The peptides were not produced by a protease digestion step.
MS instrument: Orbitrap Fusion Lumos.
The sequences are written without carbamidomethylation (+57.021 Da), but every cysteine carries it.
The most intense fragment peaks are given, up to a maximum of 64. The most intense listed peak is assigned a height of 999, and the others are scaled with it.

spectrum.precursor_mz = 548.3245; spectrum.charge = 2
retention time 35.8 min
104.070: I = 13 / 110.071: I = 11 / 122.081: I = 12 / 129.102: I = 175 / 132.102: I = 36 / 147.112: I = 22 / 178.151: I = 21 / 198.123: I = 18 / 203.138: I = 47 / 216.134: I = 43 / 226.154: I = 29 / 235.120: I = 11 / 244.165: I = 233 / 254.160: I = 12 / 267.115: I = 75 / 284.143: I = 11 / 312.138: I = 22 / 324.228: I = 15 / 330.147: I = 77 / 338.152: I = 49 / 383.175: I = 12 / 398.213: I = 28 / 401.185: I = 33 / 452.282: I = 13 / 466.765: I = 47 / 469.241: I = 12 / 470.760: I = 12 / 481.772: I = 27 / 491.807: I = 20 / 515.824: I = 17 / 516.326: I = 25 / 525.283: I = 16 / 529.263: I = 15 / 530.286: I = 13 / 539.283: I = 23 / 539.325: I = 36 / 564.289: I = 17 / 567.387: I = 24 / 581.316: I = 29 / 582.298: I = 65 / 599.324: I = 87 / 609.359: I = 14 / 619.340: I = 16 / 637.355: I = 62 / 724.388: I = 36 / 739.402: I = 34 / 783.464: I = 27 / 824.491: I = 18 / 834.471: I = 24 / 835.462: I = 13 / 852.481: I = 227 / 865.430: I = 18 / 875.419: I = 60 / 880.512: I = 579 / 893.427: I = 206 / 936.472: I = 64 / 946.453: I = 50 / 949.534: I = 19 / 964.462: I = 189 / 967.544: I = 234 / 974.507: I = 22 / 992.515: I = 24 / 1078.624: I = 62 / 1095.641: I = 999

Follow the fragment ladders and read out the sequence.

The precursor at m/z 548.3245 with charge 2+ has a neutral mass of 1094.634 Da.

We read the y series from the C-terminus, starting from water plus a proton (19.018):
y1 147.112: +128.094 = K
y2 244.165: +97.053 = P
y? 567.387: +323.222 = a stretch that the mass alone does not identify
y? 783.464: +216.077 = a gap that could be D + T, or E + S
y? 880.512: +97.048 = P
y? 967.544: +87.032 = S
From: last y ion; to: whole peptide (MH+); difference: 128.10 = K

The b series is read from the N-terminus and starts from a proton (1.007):
b2 216.134: +215.127 = a gap that could be K + S
b? 529.263: +313.129 = a stretch that the mass alone does not identify
b? 739.402: +210.139 = a gap that could be L/I + P
b? 852.481: +113.079 = L/I
b? 949.534: +97.053 = P
From: last b ion; to: whole peptide (MH+ - H2O); difference: 128.10 = K

Combined: KSP<216.077><210.139>LPK. These steps give only the mass of each gap. L = Leu or Ile.

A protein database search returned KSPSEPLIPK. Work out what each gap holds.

SE accounts for the 216.077 gap (calc. 216.075).
PL accounts for the 210.139 gap (calc. 210.137).
Whole peptide: calculated 1094.634 Da, measured 1094.634.

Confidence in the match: confident, 99%
Assignments: 129.102 [y1-H2O], 147.112 [y1], 198.123 [b2-H2O], 216.134 [b2], 226.154 [y2-H2O], 244.165 [y2], 324.228 [int(PLI)], 529.263 [b5], 567.387 [y5], 637.355 [int(PSEPLI)], 739.402 [b7], 783.464 [y7], 824.491 [a8], 834.471 [b8-H2O], 835.462 [b8-NH3], 852.481 [b8], 880.512 [y8], 949.534 [b9], 967.544 [y9], 1095.641 [prec]